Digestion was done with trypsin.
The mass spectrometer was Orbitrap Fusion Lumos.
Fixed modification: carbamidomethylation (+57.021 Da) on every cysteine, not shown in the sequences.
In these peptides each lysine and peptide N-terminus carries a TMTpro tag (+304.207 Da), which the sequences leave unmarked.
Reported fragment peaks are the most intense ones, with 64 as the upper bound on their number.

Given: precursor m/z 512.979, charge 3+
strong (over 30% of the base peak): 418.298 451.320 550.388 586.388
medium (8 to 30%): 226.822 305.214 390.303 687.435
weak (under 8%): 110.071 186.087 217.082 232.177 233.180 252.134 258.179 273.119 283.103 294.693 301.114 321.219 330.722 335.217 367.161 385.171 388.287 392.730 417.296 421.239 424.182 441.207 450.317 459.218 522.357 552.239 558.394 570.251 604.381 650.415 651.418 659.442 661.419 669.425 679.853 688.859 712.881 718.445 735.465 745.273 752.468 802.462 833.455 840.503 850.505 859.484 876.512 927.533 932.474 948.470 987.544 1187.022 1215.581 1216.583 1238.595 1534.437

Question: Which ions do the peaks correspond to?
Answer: 186.087 internal GQ, 217.082 internal TD, 301.114 internal DGQ, 305.214 whole tag, 385.171 internal PATD, 390.303 a1, 418.298 b1, 451.320 y1, 550.388 y2, 558.394 a3, 570.251 internal PATDGQ, 586.388 b3, 659.442 a4, 661.419 y3-NH3, 669.425 b4-H2O, 687.435 b4, 718.445 y4-NH3, 735.465 y4, 802.462 b5, 859.484 b6, 987.544 b7

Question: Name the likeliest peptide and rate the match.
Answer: LPATDGQVK
How sure: very high